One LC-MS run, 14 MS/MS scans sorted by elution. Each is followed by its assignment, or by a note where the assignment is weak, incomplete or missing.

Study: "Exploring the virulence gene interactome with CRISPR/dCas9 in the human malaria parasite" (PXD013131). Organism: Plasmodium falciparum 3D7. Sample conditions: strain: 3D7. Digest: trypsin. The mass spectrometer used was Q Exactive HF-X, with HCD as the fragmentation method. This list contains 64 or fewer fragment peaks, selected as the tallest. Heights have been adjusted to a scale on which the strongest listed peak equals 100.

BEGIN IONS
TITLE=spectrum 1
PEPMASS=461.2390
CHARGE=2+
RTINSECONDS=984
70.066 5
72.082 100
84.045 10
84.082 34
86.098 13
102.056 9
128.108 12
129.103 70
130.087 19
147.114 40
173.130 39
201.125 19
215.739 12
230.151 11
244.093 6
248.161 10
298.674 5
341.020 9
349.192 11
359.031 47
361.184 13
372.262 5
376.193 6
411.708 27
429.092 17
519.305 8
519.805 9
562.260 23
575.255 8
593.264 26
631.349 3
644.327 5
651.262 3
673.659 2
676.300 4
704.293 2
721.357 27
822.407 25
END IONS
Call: VTKEDAMK (99%)
Modifications: none | Theoretical neutral mass: 920.4637 Da | Cleavages seen: 6 of 7 | Species: Plasmodium falciparum
Annotated peaks: y1 = 147.114; y3 = 349.192; y5 = 593.264; y6 = 721.357; y6^2+ = 361.184; y7 = 822.407; y7^2+ = 411.708; b2 = 201.125; b6 = 644.327; y1-H2O = 129.103; y1-NH3 = 130.087; y5-H2O = 575.255; a2 = 173.130; internal-TK = 230.151; immonium V = 72.082; immonium E-H2O = 84.045; immonium K-NH3 = 84.082; immonium E = 102.056

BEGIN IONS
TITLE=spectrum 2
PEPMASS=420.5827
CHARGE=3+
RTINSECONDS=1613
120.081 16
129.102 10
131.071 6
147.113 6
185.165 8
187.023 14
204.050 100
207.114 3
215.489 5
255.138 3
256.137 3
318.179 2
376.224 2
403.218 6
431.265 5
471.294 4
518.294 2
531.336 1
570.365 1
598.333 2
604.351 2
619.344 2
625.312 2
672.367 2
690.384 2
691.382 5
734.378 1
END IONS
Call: KTAVAVATVTNGK (90%)
Modifications: none | Theoretical neutral mass: 1258.7245 Da | Cleavages seen: 6 of 12 | Species: Plasmodium falciparum
Annotated peaks: y1 = 147.113; y3 = 318.179; y5 = 518.294; y6 = 619.344; y7 = 690.384; b5 = 471.294; b6 = 570.365; y1-H2O = 129.102; y7-H2O = 672.367

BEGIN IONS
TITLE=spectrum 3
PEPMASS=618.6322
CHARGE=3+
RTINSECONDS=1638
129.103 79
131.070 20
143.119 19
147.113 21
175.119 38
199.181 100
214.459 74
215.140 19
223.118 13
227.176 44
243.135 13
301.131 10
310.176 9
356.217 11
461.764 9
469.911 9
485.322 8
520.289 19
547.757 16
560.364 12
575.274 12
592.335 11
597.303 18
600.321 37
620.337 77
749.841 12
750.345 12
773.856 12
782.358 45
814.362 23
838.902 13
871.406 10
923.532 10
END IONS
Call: LLEEM(ox)KNSEGDFNRR (90%)
Modifications: oxidation on M5 | Theoretical neutral mass: 1852.8738 Da | Cleavages seen: 5 of 14 | Species: Plasmodium falciparum
Annotated peaks: y1 = 175.119; y4 = 592.335; y9^2+ = 547.757; y12^2+ = 749.841; y13^2+ = 814.362; b2 = 227.176; b3 = 356.217; y13-CH4SO^2+ = 782.358; a2 = 199.181; parent-CH4SO^3+ = 597.303; y12^2+ isotope = 750.345

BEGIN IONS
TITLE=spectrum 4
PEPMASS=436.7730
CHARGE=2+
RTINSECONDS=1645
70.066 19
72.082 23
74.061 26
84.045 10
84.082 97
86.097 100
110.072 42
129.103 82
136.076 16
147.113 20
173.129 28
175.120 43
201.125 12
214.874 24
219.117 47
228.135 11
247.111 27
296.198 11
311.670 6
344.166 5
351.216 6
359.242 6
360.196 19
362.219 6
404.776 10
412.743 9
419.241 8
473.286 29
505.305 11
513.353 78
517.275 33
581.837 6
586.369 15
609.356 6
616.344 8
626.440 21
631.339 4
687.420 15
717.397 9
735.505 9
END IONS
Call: M(ox)VIPLKR (75%)
Annotated peaks: y1 = 175.120; y4 = 513.353; y5 = 626.440; b2 = 247.111; b3 = 360.196; b3-CH4SO = 296.198; a2 = 219.117; parent-CH4SO^2+ = 404.776; immonium P = 70.066; immonium V = 72.082; immonium K-NH3 = 84.082; immonium L/I = 86.097
Further peaks fit a co-eluting peptide: KLNEHTINALR, charge 3, m/z 436.92; its peaks: y3 = 359.242; y4 = 473.286; y5 = 586.369; y6 = 687.420

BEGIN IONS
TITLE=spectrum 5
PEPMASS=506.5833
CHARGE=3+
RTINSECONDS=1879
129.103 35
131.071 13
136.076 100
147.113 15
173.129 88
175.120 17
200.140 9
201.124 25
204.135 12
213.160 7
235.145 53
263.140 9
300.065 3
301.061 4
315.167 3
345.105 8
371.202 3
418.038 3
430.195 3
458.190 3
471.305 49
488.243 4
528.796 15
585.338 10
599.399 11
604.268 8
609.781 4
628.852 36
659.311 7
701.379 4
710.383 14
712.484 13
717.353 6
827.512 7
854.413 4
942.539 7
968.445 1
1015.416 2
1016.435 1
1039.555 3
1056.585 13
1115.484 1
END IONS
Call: SIVSYNHLGNNDGK (99%)
Modifications: none | Theoretical neutral mass: 1516.7270 Da | Cleavages seen: 8 of 13 | Species: Plasmodium falciparum
Annotated peaks: y1 = 147.113; y2 = 204.135; y6 = 604.268; y7 = 717.353; y8 = 854.413; y9 = 968.445; y11^2+ = 609.781; y12^2+ = 659.311; b2 = 201.124; y1-H2O = 129.103; a2 = 173.129; internal-IV = 213.160; immonium Y = 136.076

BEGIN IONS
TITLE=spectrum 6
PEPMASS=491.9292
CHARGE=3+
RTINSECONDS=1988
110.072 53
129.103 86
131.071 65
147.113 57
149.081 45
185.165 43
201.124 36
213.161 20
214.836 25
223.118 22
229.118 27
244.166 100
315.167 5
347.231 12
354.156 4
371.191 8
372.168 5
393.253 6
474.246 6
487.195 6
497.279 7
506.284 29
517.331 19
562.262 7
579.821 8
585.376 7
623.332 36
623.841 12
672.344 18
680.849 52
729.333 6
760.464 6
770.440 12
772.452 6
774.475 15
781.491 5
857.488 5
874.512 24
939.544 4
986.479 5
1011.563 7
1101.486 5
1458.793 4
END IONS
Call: LDSFHNKDGLSLK (99%)
Modifications: none | Theoretical neutral mass: 1472.7623 Da | Cleavages seen: 9 of 12 | Species: Plasmodium falciparum
Annotated peaks: y1 = 147.113; y3 = 347.231; y5 = 517.331; y7 = 760.464; y8 = 874.512; y9 = 1011.563; y9^2+ = 506.284; y10^2+ = 579.821; y11^2+ = 623.332; y12^2+ = 680.849; b2 = 229.118; y1-H2O = 129.103; y8-NH3 = 857.488; y9-H2O^2+ = 497.279; y12-NH3^2+ = 672.344; a2 = 201.124; internal-SFH-H2O = 354.156; internal-SFH = 372.168; internal-DSFH = 487.195; immonium H = 110.072

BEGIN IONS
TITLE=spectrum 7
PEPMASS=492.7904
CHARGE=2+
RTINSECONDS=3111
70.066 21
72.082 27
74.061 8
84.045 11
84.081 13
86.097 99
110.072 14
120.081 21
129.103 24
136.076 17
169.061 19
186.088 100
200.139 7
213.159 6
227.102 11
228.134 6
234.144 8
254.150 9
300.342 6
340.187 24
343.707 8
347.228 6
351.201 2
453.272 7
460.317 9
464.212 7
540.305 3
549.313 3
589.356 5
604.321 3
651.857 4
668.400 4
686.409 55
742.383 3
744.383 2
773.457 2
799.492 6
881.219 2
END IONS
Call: ANIPELLSK (99%)
Modifications: none | Theoretical neutral mass: 983.5651 Da | Cleavages seen: 6 of 8 | Species: Plasmodium falciparum
Annotated peaks: y2 = 234.144; y3 = 347.228; y4 = 460.317; y5 = 589.356; y6 = 686.409; y6^2+ = 343.707; y7 = 799.492; b2 = 186.088; y1-H2O = 129.103; y6-H2O = 668.400; b2-NH3 = 169.061; internal-NI-CO = 200.139; internal-PE = 227.102; internal-NI = 228.134; internal-IPE = 340.187; internal-IPEL = 453.272; internal-PELLS = 540.305; immonium P = 70.066; immonium E-H2O = 84.045; immonium K-NH3 = 84.081; immonium L/I = 86.097

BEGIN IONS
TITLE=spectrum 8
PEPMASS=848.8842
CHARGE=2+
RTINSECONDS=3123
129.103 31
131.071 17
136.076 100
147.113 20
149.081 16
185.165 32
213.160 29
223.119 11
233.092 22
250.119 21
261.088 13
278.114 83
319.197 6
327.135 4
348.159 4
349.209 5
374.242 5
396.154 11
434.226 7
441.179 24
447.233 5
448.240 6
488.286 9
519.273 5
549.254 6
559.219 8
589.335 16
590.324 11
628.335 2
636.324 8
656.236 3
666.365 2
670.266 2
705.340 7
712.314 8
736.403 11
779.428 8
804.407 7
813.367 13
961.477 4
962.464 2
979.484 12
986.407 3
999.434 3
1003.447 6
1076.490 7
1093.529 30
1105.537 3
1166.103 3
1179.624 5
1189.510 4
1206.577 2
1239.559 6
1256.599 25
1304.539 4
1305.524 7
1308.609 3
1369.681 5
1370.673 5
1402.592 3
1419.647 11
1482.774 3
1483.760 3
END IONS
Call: YNYYNENFTNNIK (99%)
Modifications: none | Theoretical neutral mass: 1695.7529 Da | Cleavages seen: 9 of 12 | Species: Plasmodium falciparum
Annotated peaks: y1 = 147.113; y3 = 374.242; y4 = 488.286; y5 = 589.335; y6 = 736.403; y8 = 979.484; y9 = 1093.529; y10 = 1256.599; y11 = 1419.647; b2 = 278.114; b3 = 441.179; y1-H2O = 129.103; y8-H2O = 961.477; y8-NH3 = 962.464; y10-NH3 = 1239.559; b2-NH3 = 261.088; b10-H2O = 1305.524; a2 = 250.119; internal-YY = 327.135; immonium Y = 136.076

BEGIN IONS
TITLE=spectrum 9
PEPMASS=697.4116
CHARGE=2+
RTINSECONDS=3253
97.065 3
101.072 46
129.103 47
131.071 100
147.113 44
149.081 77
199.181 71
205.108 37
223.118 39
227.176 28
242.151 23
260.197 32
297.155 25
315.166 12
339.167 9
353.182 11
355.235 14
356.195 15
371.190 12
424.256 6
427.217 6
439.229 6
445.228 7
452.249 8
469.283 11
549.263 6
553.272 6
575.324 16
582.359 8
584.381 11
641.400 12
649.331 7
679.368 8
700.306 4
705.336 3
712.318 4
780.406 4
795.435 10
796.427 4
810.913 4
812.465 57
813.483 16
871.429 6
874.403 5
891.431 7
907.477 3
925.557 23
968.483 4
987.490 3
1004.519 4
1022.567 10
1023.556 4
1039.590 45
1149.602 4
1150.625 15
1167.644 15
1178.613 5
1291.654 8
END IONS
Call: ILQNLNGGPNIIK (99%)
Modifications: none | Theoretical neutral mass: 1392.8089 Da | Cleavages seen: 8 of 12 | Species: Plasmodium falciparum
Annotated peaks: y1 = 147.113; y2 = 260.197; y5 = 584.381; y6 = 641.400; y8 = 812.465; y9 = 925.557; y10 = 1039.590; y11 = 1167.644; b2 = 227.176; b3 = 355.235; b4 = 469.283; b5 = 582.359; y1-H2O = 129.103; y8-NH3 = 795.435; y10-NH3 = 1022.567; y11-NH3 = 1150.625; b4-NH3 = 452.249; b10-NH3 = 1004.519; a2 = 199.181; internal-LQ = 242.151; internal-LQN = 356.195; immonium Q = 101.072

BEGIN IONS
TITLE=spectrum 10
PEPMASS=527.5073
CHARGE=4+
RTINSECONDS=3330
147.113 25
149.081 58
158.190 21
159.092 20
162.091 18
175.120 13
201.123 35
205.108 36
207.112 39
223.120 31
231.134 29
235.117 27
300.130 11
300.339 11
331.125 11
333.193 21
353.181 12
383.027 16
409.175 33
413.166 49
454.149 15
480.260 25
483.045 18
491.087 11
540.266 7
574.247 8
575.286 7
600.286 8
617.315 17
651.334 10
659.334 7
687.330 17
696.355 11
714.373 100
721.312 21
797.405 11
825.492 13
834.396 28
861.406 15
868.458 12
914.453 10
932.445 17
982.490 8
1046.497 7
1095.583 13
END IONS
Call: FSNEKDLLNNAM(ox)PHFWK (99%)
Modifications: oxidation on M12 | Theoretical neutral mass: 2105.9993 Da | Cleavages seen: 10 of 16 | Species: Plasmodium falciparum
Annotated peaks: y1 = 147.113; y2 = 333.193; y3 = 480.260; y4 = 617.315; y5 = 714.373; y6 = 861.406; y7 = 932.445; y8 = 1046.497; b6 = 721.312; b7 = 834.396; y4-NH3 = 600.286; y6-CH4SO = 797.405; y8-CH4SO = 982.490; a2 = 207.112; internal-NNA = 300.130; internal-SNE = 331.125; immonium W = 159.092

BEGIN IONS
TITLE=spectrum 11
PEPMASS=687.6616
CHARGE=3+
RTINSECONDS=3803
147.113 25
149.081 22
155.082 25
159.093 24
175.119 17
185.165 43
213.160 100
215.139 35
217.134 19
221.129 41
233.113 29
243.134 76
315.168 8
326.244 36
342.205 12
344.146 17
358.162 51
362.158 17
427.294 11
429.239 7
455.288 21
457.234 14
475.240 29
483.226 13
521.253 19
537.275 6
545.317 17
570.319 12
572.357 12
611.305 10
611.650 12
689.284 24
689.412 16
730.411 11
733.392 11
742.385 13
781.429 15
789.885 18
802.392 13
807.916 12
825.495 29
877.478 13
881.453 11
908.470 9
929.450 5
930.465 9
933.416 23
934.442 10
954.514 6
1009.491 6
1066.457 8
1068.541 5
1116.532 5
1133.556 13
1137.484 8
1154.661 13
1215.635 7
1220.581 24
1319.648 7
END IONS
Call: GGDPGVSTAVSSIMQHENFK (90%)
Modifications: none | Theoretical neutral mass: 2059.9633 Da | Cleavages seen: 9 of 19 | Species: Plasmodium falciparum
Annotated peaks: y1 = 147.113; y4 = 537.275; y6 = 802.392; y7 = 933.416; y9 = 1133.556; y10 = 1220.581; y11 = 1319.648; y14^2+ = 789.885; y17^3+ = 611.305; b6 = 483.226; y9-NH3 = 1116.532

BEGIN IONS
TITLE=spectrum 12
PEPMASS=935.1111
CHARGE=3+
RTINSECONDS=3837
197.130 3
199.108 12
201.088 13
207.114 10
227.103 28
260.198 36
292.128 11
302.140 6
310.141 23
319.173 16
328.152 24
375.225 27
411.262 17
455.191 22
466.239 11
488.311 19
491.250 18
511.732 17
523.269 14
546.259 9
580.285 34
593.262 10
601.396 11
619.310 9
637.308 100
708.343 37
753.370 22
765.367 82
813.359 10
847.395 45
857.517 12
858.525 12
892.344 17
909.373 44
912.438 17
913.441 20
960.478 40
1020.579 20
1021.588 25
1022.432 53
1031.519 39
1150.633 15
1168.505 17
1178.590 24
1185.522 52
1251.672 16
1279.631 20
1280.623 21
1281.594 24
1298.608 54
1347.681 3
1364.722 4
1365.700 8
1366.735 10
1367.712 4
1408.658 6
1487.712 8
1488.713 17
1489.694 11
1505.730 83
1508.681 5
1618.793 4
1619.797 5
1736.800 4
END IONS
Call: QEHQEEQIYLPETFALNNQSEQK (99%)
Modifications: none | Theoretical neutral mass: 2802.3097 Da | Cleavages seen: 11 of 22 | Species: Plasmodium falciparum
Annotated peaks: y4 = 491.250; y5 = 619.310; y7 = 847.395; y8 = 960.478; y9 = 1031.519; y10 = 1178.590; y11 = 1279.631; y13 = 1505.730; y13^2+ = 753.370; b7 = 909.373; b7^2+ = 455.191; b8^2+ = 511.732; b9 = 1185.522; b9^2+ = 593.262; b10 = 1298.608; y13-H2O = 1487.712; y13-NH3 = 1488.713; b7-NH3 = 892.344; b9-NH3 = 1168.505; b10-NH3 = 1281.594; internal-PE-CO = 199.108; internal-PE = 227.103; internal-PET-H2O = 310.141; internal-PET = 328.152; internal-PETFA = 546.259

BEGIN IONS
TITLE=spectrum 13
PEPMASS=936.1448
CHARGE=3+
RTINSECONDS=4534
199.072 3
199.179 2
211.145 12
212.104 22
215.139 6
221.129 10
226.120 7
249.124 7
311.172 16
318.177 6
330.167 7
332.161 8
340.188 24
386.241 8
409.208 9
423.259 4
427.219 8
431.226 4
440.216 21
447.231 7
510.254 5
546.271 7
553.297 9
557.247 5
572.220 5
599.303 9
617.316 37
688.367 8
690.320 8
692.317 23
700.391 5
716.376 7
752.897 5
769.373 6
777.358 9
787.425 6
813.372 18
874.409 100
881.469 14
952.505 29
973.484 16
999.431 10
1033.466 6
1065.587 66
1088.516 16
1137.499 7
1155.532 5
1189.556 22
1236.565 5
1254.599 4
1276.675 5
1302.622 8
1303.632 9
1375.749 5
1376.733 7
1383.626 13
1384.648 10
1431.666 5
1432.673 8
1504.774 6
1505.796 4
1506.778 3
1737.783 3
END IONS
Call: VNALQHFAALPNVELTDVPSSGPMGNK (99%)
Modifications: none | Theoretical neutral mass: 2805.4120 Da | Cleavages seen: 14 of 26 | Species: Plasmodium falciparum
Annotated peaks: y3 = 318.177; y5 = 546.271; y7 = 690.320; y8 = 777.358; y9 = 874.409; y10 = 973.484; y11 = 1088.516; y12 = 1189.556; y13 = 1302.622; y14 = 1431.666; b8 = 881.469; b9 = 952.505; b10 = 1065.587; b12 = 1276.675; b13 = 1375.749; b13^2+ = 688.367; b14 = 1504.774; b14^2+ = 752.897; internal-LP = 211.145; internal-PN = 212.104; internal-LT = 215.139; internal-PNV = 311.172; internal-LTD = 330.167; internal-PNVE = 440.216; internal-PNVEL = 553.297; y13 isotope = 1303.632; y14 isotope = 1432.673

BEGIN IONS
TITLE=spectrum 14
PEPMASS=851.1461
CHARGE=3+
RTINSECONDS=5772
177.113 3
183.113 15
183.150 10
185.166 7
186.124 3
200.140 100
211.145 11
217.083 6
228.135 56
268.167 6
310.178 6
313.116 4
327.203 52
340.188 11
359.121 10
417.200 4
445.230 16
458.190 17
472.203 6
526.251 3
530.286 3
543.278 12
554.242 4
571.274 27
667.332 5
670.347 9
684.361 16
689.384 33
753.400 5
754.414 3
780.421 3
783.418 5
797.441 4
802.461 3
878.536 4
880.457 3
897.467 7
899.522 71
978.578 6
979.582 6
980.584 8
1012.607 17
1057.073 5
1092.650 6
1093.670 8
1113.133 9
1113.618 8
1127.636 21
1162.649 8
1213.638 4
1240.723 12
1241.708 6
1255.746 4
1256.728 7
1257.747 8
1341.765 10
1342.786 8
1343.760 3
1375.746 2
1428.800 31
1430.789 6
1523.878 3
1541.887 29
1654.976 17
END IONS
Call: NLVIDENVILSTLDIPLPSETKK (99%)
Modifications: none | Theoretical neutral mass: 2550.4156 Da | Cleavages seen: 13 of 22 | Species: Plasmodium falciparum
Annotated peaks: y6 = 689.384; y7 = 802.461; y8 = 899.522; y9 = 1012.607; y10 = 1127.636; y11 = 1240.723; y12 = 1341.765; y13 = 1428.800; y14 = 1541.887; y15 = 1654.976; y20^2+ = 1113.133; y21^2+ = 1162.649; b2 = 228.135; b3 = 327.203; b6 = 684.361; b8 = 897.467; y14-H2O = 1523.878; b3-NH3 = 310.178; b6-NH3 = 667.332; a2 = 200.140; internal-IP-CO = 183.150; internal-IP = 211.145; internal-SE = 217.083; internal-DEN = 359.121; internal-STLD = 417.200; internal-DENV = 458.190; internal-IDEN = 472.203; internal-PSETK = 543.278